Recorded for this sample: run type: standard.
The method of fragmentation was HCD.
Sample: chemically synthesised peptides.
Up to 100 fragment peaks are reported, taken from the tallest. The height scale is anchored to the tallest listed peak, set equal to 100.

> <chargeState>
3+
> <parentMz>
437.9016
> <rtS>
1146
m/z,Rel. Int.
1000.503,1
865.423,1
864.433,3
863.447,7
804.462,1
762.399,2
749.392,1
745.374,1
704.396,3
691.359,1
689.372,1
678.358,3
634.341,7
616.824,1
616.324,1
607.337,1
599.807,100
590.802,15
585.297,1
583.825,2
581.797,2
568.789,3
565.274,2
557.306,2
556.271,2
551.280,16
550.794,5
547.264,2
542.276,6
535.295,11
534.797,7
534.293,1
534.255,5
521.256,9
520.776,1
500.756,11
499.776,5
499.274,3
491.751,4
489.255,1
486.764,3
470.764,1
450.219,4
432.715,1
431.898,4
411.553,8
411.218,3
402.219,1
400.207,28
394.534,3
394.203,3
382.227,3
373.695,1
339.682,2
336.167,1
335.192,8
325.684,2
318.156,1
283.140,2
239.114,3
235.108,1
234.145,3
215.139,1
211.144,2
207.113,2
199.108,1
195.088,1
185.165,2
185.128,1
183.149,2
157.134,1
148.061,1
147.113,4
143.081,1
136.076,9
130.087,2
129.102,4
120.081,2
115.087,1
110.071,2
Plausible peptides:
* LPTHTQLADTSK (very strong, 99%)
PTMs: none
Theoretical neutral mass: 1310.6830 Da
Error: -0.0 ppm
Cleavages seen: 11 of 11
Measured neutral mass: 1310.683 Da
Residues the ladder does not order: none
Fragment ions:
110.071 imm. H
129.102 y1-H2O
130.087 y1-NH3
147.113 y1
157.134 int LA-CO
183.149 a2
185.128 int LA
199.108 int PT
211.144 b2
234.145 y2
239.114 int TH
318.156 int PTH-H2O
335.192 y3
336.167 int PTH
339.682 b6 2+
400.207 y11 3+
431.898 parent-H2O 3+
450.219 y4
489.255 b9 2+
491.751 y9-H2O 2+
500.756 y9 2+
521.256 y5
542.276 y10-H2O 2+
551.280 y10 2+
565.274 int PTHTQ
590.802 y11-H2O 2+
599.807 y11 2+
616.324 y6-H2O
634.341 y6
678.358 b6
745.374 y7-NH3
762.399 y7
863.447 y8
1000.503 y9